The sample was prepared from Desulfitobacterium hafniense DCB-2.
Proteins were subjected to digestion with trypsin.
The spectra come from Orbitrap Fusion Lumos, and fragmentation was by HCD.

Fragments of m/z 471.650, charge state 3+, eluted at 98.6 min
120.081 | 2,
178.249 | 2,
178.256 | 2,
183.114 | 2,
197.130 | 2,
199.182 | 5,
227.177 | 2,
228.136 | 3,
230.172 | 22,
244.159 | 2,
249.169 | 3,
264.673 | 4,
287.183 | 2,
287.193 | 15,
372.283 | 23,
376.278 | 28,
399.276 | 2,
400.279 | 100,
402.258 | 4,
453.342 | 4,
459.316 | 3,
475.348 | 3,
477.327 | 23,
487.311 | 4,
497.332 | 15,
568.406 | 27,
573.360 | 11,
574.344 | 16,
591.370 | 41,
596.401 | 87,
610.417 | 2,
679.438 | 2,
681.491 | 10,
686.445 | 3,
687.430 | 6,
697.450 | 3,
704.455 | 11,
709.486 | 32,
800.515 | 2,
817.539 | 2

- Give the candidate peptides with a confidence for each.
  [TMT6plex]-GLPLSIQVK[TMT6plex] (prob. 99%)

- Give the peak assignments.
  376.28 is y1 +K[TMT6plex] | 475.35 is y2 +V | 287.19 is b1 +[TMT6plex]-G | 400.28 is b2 +L | 497.33 is b3 +P | 610.42 is b4 +L | 697.45 is b5 +S | 679.44 is b5-H2O | 372.28 is a2 | 230.17 is intact tag

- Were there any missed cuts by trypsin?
  None were missed.

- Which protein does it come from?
  Diguanylate phosphodiesterase (Dhaf_0413, B8G1V7), residues 335 to 343.